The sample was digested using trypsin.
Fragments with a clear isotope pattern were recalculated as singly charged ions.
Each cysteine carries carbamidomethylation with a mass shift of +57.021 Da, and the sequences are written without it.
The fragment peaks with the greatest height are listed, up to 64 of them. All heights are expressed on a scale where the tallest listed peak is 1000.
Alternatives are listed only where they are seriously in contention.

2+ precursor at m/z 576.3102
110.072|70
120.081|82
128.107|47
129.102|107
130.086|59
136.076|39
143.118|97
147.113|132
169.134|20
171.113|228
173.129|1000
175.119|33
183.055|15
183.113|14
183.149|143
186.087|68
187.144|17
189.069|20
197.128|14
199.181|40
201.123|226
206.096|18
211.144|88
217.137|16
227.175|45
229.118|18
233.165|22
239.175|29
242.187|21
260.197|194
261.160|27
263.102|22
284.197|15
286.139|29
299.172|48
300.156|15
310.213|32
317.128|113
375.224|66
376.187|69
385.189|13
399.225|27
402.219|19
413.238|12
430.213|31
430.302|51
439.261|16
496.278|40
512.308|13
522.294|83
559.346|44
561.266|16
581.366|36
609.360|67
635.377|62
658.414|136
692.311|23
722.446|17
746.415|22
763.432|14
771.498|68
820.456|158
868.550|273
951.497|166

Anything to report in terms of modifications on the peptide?
No reportable modification.

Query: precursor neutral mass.
That works out to 1150.606 Da: (m/z − 1.00728) × 2.

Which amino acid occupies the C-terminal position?
Lysine (K)

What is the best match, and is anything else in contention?
SIMGQLFDLK
Match confidence: 99%
Other possibilities: none

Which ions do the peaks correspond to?
120.08: imm. F
129.10: y1-H2O
130.09: y1-NH3
147.11: y1
173.13: a2
183.11: b2-H2O
186.09: int. GQ
189.07: int. MG
201.12: b2
229.12: int. DL
233.17: int. LF-CO
242.19: y2-H2O
260.20: y2
261.16: int. LF
263.10: int. FD
299.17: int. GQL
317.13: int. MGQ
375.22: y3
376.19: int. LFD
402.22: y7-NH3²⁺
430.21: int. IMGQ
522.29: y4
635.38: y5
746.42: y6-NH3
763.43: y6
820.46: y7
951.50: y8

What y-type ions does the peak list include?
y1, y2, y3, y4, y5, y6, y7 and y8.

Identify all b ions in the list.
b2.

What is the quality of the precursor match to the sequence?
Calculation gives m/z 576.3101, hence an error of +0.2 ppm.